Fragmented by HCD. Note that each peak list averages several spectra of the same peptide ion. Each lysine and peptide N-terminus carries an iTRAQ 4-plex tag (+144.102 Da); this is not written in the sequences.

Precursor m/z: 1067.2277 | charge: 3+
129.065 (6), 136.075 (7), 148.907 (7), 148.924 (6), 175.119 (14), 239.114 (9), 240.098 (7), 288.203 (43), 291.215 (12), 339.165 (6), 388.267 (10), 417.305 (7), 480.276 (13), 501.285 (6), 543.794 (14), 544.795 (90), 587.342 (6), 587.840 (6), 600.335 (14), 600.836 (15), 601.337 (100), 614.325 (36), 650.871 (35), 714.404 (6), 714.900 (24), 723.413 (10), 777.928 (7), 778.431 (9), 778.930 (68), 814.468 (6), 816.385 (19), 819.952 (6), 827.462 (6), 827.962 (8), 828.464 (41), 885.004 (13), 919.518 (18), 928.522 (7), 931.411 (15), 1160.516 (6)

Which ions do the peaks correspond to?
175.12 (y1 +R), 288.20 (y2 +L), 614.33 (y5 +NPD), 816.39 (y7 +SD), 931.41 (y8 +D), 1160.52 (y10 +TQ), 417.31 (b1 +K), 480.28 (b6++), 544.80 (b7++ +E), 601.34 (b8++ +L), 650.87 (b9++ +V), 714.90 (b10++ +Q), 778.93 (b11++ +Q), 828.46 (b12++ +V), 885.00 (b13++ +L), 928.52 (b14++ +S), 819.95 (b12-NH3++), 919.52 (b14-H2O++)

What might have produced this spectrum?
KPSETQELVQQVLSLATQDSDNPDLR, 99%

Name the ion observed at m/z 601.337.
The peak at m/z 601.337 is assigned to b8++, which represents the first 8 residues (KPSETQEL), charge 2+.

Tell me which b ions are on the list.
b1, b6, b7, b8, b9, b10, b11, b12, b13 and b14.

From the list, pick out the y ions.
y1, y2, y5, y7, y8 and y10.